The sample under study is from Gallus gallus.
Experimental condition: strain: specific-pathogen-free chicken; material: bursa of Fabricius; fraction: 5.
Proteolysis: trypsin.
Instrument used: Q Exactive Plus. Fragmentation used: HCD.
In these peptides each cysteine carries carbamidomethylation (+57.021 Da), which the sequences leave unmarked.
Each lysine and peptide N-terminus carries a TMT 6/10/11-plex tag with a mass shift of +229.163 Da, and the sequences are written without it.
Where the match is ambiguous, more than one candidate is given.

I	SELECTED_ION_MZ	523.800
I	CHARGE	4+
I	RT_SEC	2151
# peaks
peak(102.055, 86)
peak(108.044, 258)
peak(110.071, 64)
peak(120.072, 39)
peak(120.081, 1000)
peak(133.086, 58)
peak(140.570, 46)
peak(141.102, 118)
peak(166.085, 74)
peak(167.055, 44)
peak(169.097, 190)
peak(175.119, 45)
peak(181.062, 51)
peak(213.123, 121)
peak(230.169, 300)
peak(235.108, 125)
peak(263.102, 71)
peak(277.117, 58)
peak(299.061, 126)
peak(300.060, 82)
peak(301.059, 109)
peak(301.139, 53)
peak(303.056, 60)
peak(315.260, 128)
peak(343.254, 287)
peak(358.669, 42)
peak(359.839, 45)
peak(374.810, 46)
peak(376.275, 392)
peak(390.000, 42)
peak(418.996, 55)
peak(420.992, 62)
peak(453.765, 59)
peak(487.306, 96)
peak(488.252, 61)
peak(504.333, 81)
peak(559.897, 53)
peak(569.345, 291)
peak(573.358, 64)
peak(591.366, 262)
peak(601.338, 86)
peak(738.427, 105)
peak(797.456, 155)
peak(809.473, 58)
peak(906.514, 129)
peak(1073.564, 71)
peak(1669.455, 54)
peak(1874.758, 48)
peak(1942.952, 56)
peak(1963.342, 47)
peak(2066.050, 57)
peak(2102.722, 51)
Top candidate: IPELDFEIPAFSQK
Posterior probability: 99%
Modifications: only the fixed ones | Molecular formula: C93[13C]8H156N18[15N]2O27 | Bond coverage: 10 of 13 | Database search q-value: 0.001 | Protein: ZPR1 zinc finger (ZPR1, A0A8V0ZZK0) | Organism: Gallus gallus | Stretches of unproven order: P2-E3, L4-D5, F6-E7
Ion assignments:
102.055 → Imm-E
120.081 → Imm-F
141.102 → int. PA-28
169.097 → int. PA
230.169 → whole tag
235.108 → int. FS
263.102 → int. DF
277.117 → int. FE
315.260 → a1
343.254 → b1
376.275 → y1
453.765 → y6^2
487.306 → y2-17
504.333 → y2
569.345 → b3
573.358 → y3-18
591.366 → y3
738.427 → y4
797.456 → b5
809.473 → y5
906.514 → y6
1073.564 → b7